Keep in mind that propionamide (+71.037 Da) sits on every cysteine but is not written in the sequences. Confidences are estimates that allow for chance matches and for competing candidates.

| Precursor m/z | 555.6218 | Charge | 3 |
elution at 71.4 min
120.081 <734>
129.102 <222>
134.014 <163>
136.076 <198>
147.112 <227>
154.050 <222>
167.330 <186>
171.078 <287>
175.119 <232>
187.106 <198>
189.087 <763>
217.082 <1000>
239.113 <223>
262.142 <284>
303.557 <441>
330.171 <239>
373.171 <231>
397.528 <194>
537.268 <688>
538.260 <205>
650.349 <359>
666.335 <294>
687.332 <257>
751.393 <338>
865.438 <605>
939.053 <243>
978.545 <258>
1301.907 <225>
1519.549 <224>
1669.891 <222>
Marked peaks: 147.112: y1 +K, 262.142: y2 +D, 537.268: y4 +FQ, 650.349: y5 +L, 751.393: y6 +T, 865.438: y7 +N, 978.545: y8 +L, 217.082: b2 +SE, 330.171: b3 +L, 687.332: b6 +TQQ, 129.102: y1-H2O, 373.171: y3-NH3, 189.087: a2, 120.081: immonium F
ID: SELTQQLNTLFQDK [firm, 99%]
Modified residues: none | Error: +1.1 ppm | Cleavages seen: 9 of 13 | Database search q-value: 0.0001 | From protein: Apolipoprotein A-IV (APOA4, Q32PJ2) | Position in protein: 52-65 | Protein's organism: Bos taurus

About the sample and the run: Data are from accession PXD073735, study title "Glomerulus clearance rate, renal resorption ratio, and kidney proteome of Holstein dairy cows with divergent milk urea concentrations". The sample was prepared from Bos taurus. Experimental condition: strain: German Holstein; material: kidney cortex and medulla; medium: total mixed ration, 15% crude protein. The digest was prepared with trypsin. Spectra were acquired on Q Exactive HF.